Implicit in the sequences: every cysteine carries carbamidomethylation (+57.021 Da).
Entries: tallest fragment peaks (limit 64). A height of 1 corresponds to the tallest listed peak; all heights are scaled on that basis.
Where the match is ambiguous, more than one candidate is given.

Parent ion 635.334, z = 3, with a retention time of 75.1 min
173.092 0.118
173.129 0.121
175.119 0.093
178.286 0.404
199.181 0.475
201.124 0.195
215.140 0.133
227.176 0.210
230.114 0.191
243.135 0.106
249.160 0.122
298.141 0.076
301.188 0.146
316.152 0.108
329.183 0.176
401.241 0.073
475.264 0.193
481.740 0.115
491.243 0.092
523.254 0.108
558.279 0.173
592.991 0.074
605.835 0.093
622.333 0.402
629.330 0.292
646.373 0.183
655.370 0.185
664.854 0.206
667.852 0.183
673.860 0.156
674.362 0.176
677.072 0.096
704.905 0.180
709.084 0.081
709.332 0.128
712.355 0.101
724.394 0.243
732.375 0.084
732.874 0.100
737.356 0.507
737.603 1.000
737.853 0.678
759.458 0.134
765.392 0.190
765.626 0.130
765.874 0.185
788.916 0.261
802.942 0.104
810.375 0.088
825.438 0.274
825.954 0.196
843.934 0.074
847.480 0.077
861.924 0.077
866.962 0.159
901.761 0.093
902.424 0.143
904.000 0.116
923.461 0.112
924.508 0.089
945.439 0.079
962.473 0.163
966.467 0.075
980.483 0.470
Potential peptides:
1. VTDIEPGLVGGTE[+14.0157]FSNVR [0.90]
Modified residues: methylation on E13
Elemental formula: C83H134N22O29
Explained intensity: 31%
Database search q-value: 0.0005
Source protein: NADP-dependent 3-hydroxy acid dehydrogenase YdfG (ydfG, Q8X505)
Organism: Escherichia coli
Measured neutral mass: 1902.980 Da
Stretches of unproven order: V1-T2, I4-E5, P6-G7, G11-T12, S15-V17
Identified fragments:
* 175.119 = y(1)
* 475.264 = y(4)
* 622.333 = y(5)
* 765.392 = y(6)
* 923.461 = y(8)
* 980.483 = y(9)
* 673.860 = y(13)²⁺
* 201.124 = b(2)
* 316.152 = b(3)
* 558.279 = b(5)
* 712.355 = b(7)
* 825.438 = b(8)
* 924.508 = b(9)
* 962.473 = y(9)-H2O
* 481.740 = y(9)-H2O²⁺
* 664.854 = y(13)-H2O²⁺
* 298.141 = b(3)-H2O
* 173.129 = a(2)
* 629.330 = precursor-H2O³⁺
* 674.362 = y(13)²⁺ 13C

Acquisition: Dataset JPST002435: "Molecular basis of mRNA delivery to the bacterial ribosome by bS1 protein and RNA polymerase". The biological material was derived from Escherichia coli. Recorded for this sample: fraction: peptide SEC fraction 9. Protein cleavage by trypsin. Mass spectrometer: Orbitrap Fusion Lumos. Fragmentation method: HCD.